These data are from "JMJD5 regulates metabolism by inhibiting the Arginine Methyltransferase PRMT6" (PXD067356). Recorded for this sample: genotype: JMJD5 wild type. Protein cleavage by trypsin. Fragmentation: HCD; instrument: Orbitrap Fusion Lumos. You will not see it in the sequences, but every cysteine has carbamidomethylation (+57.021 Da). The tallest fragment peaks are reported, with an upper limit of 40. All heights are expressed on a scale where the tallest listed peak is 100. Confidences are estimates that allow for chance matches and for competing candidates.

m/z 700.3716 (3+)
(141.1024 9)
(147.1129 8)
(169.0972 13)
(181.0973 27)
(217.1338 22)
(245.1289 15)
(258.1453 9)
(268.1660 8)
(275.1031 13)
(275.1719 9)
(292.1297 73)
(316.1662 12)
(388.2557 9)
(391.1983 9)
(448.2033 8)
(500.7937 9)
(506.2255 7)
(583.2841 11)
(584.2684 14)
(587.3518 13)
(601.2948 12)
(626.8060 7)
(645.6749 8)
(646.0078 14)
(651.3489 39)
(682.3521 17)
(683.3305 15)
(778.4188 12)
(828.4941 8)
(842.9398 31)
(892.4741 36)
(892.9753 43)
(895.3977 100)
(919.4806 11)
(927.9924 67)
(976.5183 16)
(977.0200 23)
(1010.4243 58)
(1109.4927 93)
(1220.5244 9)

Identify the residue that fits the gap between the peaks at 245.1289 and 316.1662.
The gap comes to 71.0373. The residue that fits is alanine (A), residue mass 71.0371.

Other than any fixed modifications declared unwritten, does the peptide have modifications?
No modification to report.

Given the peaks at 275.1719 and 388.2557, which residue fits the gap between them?
Measured gap 113.0838 versus residue mass 113.0841: a match to leucine or isoleucine (L/I).

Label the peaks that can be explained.
y1+ at 147.1129, a2+ at 217.1338, b2+ at 245.1289, y2-NH3+ at 258.1453, int. PAV at 268.1660, y2+ at 275.1719, b3+ at 316.1662, y3+ at 388.2557, y5+ at 587.3518, y17+++ at 651.3489, y13++ at 778.4188, y7+ at 828.4941, y14++ at 842.9398, y15++ at 892.4741, y15++ 13C at 892.9753, y16-NH3++ at 919.4806, y16++ at 927.9924, y17++ at 976.5183, y17++ 13C at 977.0200

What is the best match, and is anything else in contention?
{"FPAVETRNNNQQLAQLQK": "99%"}